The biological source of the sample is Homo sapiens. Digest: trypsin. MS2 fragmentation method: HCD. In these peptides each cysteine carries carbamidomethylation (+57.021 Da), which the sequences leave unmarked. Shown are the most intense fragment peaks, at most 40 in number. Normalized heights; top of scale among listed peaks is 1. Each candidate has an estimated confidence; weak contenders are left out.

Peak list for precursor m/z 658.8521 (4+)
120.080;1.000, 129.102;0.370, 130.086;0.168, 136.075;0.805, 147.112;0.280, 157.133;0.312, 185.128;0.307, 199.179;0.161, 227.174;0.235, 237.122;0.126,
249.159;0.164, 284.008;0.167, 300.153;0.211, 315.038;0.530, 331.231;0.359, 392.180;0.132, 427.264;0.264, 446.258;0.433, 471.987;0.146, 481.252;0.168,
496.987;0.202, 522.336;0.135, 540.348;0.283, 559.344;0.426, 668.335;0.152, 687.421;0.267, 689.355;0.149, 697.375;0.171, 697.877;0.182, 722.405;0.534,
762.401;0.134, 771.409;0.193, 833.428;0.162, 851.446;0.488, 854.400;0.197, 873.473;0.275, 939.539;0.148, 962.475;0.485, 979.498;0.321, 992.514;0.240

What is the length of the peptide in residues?
Peptide length = 22 residues.

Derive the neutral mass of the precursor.
M = (m/z − 1.00728) × 4 = 2631.379 Da.

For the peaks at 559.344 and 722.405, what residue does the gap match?
With a residue mass of 163.063, tyrosine (Y) matches the gap of 163.061.

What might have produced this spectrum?
IANKLFGEKTYQFLQEYLDAIK
Est. probability: 0.99

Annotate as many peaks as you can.
120.080,imm. F
136.075,imm. Y
722.405,y6
851.446,y7
962.475,y8-NH3
446.258,y4
559.344,y5
129.102,y1-H2O
331.231,y3
979.498,y8
157.133,a2
185.128,b2
540.348,b5
147.112,y1
873.473,b8
687.421,b6
427.264,b4
300.153,int(LDA)
697.877,b12²⁺ iso1
697.375,b12²⁺
130.086,y1-NH3
481.252,y8-H2O²⁺
833.428,y7-H2O
522.336,b5-H2O
762.401,b13-NH3²⁺
392.180,int(YLD)

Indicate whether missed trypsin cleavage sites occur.
2 skipped, after K4 and K9.

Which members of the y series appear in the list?
y1, y3, y4, y5, y6, y7 and y8.

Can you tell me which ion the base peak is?
Ion: imm. F. m/z: 120.080. Corresponds to the immonium ion of phenylalanine.

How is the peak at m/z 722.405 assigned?
At m/z 722.405: y6, corresponding to the last 6 residues (YLDAIK), charge 1+.